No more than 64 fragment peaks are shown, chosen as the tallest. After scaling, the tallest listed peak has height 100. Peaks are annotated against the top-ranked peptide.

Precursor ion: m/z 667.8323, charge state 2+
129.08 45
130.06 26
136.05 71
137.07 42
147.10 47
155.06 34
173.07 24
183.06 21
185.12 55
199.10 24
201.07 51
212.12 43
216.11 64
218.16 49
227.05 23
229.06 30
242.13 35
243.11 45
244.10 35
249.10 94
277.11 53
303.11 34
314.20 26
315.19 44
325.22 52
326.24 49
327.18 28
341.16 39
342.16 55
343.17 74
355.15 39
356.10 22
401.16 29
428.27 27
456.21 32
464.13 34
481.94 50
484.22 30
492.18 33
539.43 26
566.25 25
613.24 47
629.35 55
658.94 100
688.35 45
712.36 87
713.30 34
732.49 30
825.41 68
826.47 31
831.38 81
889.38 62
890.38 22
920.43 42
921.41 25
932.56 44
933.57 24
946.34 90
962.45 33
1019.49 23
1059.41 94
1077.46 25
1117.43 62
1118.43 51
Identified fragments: y1 at 185.12 | y3 at 355.15 | y8 2+ at 481.94 | y4 at 484.22 | b4-H2O at 492.18 | y9 2+ at 539.43 | y5 at 613.24 | precursor-H2O 2+ at 658.94 | y6 at 712.36 | y6 isotope at 713.30 | y7 at 825.41 | y7 isotope at 826.47 | y8 at 962.45 | y9 at 1077.46
Rank 1: EQDHLVEEVAR[+10.0083] [99%]
Modifications: a heavy SILAC label on R11; Chemical formula: C49[13C]6H89N13[15N]4O21; Calculated mass: 1333.6502 Da; Explained intensity: 23%; Bond coverage: 8 of 10

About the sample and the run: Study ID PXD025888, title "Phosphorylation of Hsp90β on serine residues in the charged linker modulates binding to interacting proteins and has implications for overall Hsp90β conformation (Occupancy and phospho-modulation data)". The sample was prepared from Homo sapiens. Instrument for these spectra: Orbitrap Fusion. Fragment m/z values are accurate only to about 0.5.